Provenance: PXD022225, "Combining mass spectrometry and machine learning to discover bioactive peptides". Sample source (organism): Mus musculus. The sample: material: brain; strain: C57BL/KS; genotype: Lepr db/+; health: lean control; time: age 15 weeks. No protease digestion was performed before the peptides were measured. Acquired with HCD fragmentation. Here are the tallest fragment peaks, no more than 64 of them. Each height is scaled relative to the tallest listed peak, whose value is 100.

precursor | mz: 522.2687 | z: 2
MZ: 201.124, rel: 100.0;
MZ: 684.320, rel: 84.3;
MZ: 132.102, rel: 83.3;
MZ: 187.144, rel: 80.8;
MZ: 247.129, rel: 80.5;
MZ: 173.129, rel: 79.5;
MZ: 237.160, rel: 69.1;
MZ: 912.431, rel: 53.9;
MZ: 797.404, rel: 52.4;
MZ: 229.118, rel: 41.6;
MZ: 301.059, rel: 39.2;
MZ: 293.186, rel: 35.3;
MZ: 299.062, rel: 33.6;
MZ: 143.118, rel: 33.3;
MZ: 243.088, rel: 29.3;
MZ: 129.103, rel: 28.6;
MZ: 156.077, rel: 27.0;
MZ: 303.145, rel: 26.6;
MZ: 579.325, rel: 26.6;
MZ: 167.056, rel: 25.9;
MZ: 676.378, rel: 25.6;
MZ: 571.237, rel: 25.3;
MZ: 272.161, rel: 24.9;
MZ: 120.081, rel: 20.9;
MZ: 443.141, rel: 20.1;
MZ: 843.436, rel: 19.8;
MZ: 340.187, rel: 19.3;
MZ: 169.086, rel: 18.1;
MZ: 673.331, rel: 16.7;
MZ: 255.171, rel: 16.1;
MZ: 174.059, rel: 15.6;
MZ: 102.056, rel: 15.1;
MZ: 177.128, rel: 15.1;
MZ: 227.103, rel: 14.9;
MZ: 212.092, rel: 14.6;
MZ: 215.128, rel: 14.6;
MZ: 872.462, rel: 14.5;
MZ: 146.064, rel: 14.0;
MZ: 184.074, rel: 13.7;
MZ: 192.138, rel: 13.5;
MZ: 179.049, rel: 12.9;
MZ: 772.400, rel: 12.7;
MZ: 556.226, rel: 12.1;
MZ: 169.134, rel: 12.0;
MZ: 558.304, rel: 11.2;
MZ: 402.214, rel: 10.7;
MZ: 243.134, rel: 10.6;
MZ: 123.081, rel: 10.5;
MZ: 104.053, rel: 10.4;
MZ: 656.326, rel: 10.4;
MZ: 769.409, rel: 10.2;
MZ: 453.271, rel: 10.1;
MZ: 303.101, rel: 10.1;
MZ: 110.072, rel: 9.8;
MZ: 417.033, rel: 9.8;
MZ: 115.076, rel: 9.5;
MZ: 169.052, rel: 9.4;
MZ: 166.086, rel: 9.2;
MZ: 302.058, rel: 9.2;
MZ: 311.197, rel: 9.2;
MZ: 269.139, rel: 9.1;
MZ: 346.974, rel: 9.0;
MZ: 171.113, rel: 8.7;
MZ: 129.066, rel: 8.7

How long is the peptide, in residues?
Number of residues: 9.

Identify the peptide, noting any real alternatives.
KPDDDILDI (99%)

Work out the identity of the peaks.
| m/z | ion |
|---|---|
| 132.102 | y1 |
| 229.118 | y2-18 |
| 247.129 | y2 |
| 443.141 | int PDDD |
| 556.226 | int PDDDI |
| 571.237 | b5 |
| 656.326 | a6 |
| 684.320 | b6 |
| 769.409 | a7 |
| 797.404 | b7 |
| 912.431 | b8 |

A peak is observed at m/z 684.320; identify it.
The identity of the m/z 684.320 peak is b6: the first 6 residues (KPDDDI), charge 1+.

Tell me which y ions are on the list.
y1 and y2.

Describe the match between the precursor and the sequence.
The m/z calculates to 522.2664, so the error is +4.4 ppm.